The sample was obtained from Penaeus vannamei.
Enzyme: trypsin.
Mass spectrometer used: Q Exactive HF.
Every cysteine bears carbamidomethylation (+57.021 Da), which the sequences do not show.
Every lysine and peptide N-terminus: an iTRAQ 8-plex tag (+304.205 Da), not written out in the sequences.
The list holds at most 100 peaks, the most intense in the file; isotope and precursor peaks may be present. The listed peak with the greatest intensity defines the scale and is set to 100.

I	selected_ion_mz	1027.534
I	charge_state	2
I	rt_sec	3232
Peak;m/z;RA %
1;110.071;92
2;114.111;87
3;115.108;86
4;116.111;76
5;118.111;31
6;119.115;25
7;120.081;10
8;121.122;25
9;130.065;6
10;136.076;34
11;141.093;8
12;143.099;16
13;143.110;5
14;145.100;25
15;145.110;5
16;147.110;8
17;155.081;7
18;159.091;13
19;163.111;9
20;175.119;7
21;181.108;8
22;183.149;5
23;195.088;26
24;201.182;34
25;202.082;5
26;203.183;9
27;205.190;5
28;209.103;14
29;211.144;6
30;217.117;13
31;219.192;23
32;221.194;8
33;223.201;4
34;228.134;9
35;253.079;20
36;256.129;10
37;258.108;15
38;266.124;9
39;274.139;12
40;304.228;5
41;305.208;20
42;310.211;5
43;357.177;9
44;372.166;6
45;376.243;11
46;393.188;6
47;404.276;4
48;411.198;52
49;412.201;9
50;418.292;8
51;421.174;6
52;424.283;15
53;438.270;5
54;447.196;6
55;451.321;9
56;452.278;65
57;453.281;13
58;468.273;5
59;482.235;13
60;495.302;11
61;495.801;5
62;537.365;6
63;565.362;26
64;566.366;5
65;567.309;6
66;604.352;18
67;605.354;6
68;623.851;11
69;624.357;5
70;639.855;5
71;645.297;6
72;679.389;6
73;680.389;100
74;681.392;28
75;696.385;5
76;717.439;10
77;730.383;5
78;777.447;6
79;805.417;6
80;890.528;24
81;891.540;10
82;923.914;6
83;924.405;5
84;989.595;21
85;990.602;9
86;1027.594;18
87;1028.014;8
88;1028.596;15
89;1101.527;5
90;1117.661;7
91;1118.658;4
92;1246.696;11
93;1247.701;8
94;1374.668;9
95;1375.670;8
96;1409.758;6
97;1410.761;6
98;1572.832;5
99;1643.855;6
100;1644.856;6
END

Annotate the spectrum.
- 110.071: Imm-H
- 114.111: reporter
- 115.108: reporter
- 116.111: reporter
- 118.111: reporter
- 119.115: reporter
- 121.122: reporter
- 136.076: Imm-Y
- 155.081: internal-GP
- 181.108: internal-AH-CO
- 183.149: internal-PI-CO
- 195.088: internal-HG
- 209.103: internal-AH
- 211.144: internal-PI
- 217.117: y2
- 228.134: internal-VQ
- 256.129: y3-H2O
- 258.108: internal-QE
- 266.124: internal-AHG
- 274.139: y3
- 310.211: internal-PIV
- 357.177: internal-VQE
- 372.166: internal-YAH
- 393.188: y4-H2O
- 411.198: y4
- 412.201: y4 iso1
- 421.174: internal-QEY
- 424.283: a1
- 438.270: internal-PIVQ
- 452.278: b1
- 453.281: b1 iso1
- 482.235: y5
- 537.365: a2
- 565.362: b2
- 566.366: b2 iso1
- 567.309: internal-PIVQE
- 645.297: y6
- 680.389: b3
- 681.392: b3 iso1
- 777.447: b4
- 890.528: b5
- 989.595: b6
- 990.602: b6 iso1
- 1117.661: b7
- 1118.658: b7 iso1
- 1246.696: b8
- 1247.701: b8 iso1
- 1374.668: y12
- 1375.670: y12 iso1
- 1409.758: b9
- 1410.761: b9 iso1
- 1572.832: b10
- 1643.855: b11
- 1644.856: b11 iso1

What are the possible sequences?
{"FIDPIVQEYYAHGPT": "secure, 99%"}

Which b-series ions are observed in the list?
b1, b2, b3, b4, b5, b6, b7, b8, b9, b10 and b11.